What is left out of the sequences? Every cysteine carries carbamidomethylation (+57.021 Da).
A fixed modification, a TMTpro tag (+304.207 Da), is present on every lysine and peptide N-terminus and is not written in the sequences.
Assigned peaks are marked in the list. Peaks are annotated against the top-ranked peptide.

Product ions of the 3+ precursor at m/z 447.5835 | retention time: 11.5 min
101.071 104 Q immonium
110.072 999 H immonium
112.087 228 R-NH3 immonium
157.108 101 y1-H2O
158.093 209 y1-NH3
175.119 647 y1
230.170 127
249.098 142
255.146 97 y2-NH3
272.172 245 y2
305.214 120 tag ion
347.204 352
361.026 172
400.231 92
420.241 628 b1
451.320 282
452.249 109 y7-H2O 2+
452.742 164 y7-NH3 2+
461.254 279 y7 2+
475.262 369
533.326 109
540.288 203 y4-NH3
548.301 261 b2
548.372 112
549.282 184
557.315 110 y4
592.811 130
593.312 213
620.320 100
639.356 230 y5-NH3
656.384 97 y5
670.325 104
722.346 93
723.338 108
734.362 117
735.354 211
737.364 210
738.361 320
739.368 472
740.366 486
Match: DQHVERPR 0.99
PTMs: only the fixed ones
Molecular formula: C50[13C]7H94N18[15N]2O17
Theoretical neutral mass: 1339.7281 Da
Mass error: +0.4 ppm
Cleavages seen: 6 of 7
Observed mass: 1339.729 Da

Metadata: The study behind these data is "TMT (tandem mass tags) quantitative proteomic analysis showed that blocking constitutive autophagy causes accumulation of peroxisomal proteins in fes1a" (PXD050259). The analysed material came from Arabidopsis thaliana. Sample conditions: material: seedlings; medium: MS solid medium. The sample was digested using trypsin. Measured on Q Exactive HF (HCD).